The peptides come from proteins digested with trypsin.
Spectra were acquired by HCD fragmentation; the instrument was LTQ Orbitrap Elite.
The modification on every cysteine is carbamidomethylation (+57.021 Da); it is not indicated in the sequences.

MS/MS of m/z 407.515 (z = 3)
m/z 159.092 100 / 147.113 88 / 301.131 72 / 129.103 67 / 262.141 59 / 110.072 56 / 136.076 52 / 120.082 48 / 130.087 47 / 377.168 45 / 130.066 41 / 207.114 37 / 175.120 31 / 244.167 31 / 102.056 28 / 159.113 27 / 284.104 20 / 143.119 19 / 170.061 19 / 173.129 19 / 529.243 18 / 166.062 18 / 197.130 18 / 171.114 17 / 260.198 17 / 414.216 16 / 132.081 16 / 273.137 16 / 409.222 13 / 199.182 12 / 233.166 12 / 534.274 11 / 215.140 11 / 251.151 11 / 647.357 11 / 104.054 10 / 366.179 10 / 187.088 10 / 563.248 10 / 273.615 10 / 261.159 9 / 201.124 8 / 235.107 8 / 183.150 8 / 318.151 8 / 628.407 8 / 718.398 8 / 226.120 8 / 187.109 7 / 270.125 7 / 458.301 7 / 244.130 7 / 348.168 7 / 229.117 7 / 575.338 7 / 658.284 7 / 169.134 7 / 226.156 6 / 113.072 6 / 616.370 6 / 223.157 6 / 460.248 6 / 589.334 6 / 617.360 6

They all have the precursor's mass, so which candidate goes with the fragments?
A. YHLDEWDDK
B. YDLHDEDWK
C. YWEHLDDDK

A = YHLDEWDDK.

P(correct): 99%
Interpreted peaks:
* 102.056 = E immonium
* 110.072 = H immonium
* 129.103 = y1-H2O
* 130.087 = y1-NH3
* 136.076 = Y immonium
* 147.113 = y1
* 159.092 = W immonium
* 201.124 = LD-CO internal
* 223.157 = HL-CO internal
* 229.117 = LD internal
* 244.130 = y2-H2O
* 251.151 = HL internal
* 262.141 = y2
* 273.137 = a2
* 273.615 = y4-NH3^2+
* 301.131 = b2
* 366.179 = HLD internal
* 377.168 = y3
* 414.216 = b3
* 529.243 = b4
* 563.248 = y4
* 658.284 = b5